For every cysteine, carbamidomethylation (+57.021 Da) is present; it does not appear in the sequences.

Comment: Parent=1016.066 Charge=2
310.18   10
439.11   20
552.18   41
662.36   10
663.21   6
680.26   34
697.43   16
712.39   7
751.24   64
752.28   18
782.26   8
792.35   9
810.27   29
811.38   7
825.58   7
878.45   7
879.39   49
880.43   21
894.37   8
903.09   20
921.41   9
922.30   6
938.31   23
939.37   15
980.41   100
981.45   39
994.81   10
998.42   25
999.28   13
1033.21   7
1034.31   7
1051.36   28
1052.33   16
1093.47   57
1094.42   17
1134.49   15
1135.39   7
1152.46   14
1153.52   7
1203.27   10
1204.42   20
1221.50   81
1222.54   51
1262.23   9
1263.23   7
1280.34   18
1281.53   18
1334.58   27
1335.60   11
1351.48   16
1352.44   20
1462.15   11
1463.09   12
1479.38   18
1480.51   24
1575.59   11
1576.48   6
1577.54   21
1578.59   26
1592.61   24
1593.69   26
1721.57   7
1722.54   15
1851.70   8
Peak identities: 310.18 (y2 +ER[Label:13C(6)]); 439.11 (y3 +E); 552.18 (y4 +L); 680.26 (y5 +Q); 751.24 (y6 +A); 879.39 (y7 +Q); 980.41 (y8 +T); 1093.47 (y9 +L); 1221.50 (y10 +Q); 1334.58 (y11 +I); 1577.54 (y13 +DQ); 903.09 (y16^2 +GAV); 697.43 (b7); 810.27 (b8 +I); 938.31 (b9 +Q); 1051.36 (b10 +L); 1152.46 (b11 +T); 1351.48 (b13 +QA); 1592.61 (b15 +QL); 1204.42 (y10-NH3); 792.35 (b8-H2O); 921.41 (b9-NH3); 1034.31 (b10-NH3); 1134.49 (b11-H2O); 782.26 (a8); 752.28 (y6 M+1); 811.38 (b8 M+1); 880.43 (y7 M+1); 922.30 (b9-NH3 M+1); 939.37 (b9 M+1); 981.45 (y8 M+1); 1052.33 (b10 M+1); 1094.42 (y9 M+1); 1153.52 (b11 M+1); 1222.54 (y10 M+1); 1335.60 (y11 M+1); 1593.69 (b15 M+1)
Candidate peptides: {"IIGAVDQIQLTQAQLEER[Label:13C(6)]": "high"}
PTMs: a heavy SILAC label on R18
Explained intensity: 75%
Backbone bonds with an ion: 12 of 17
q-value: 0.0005
Residues the ladder does not order: G3-V5, D6-Q7, E17-R18

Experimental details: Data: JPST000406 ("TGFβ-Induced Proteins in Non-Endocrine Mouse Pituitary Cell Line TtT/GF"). Sample species: Mus musculus. Protease: trypsin. Spectra from LTQ Orbitrap. Fragment m/z values are accurate only to about 0.5.